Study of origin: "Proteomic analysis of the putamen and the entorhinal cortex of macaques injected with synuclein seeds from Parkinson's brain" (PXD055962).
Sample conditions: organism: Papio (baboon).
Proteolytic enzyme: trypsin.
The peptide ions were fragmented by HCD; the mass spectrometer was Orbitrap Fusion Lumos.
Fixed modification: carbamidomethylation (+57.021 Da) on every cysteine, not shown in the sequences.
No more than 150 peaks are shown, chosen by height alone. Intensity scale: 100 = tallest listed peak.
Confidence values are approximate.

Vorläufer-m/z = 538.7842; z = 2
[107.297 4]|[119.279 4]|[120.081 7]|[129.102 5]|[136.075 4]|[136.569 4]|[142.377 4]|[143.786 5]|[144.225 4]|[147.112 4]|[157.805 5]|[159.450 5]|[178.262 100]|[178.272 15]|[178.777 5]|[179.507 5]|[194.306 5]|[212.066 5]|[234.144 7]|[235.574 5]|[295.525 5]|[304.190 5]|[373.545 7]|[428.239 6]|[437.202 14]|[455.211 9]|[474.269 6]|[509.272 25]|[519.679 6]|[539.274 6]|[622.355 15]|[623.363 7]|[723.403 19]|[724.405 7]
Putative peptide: [Gln->pyro-Glu]-QELTLFQSK (confidence 0.99)
Calculated mass: 1075.5550 Da | Precursor error: -1.0 ppm | Explained intensity: 35% | Measured neutral mass: 1075.554 Da
Explained peaks:
imm F 120.08
y1-H2O 129.10
y1 147.11
y2 234.14
b4-H2O 437.20
b4 455.21
y4 509.27
y5 622.36
y5 iso1 623.36
y6 723.40
y6 iso1 724.41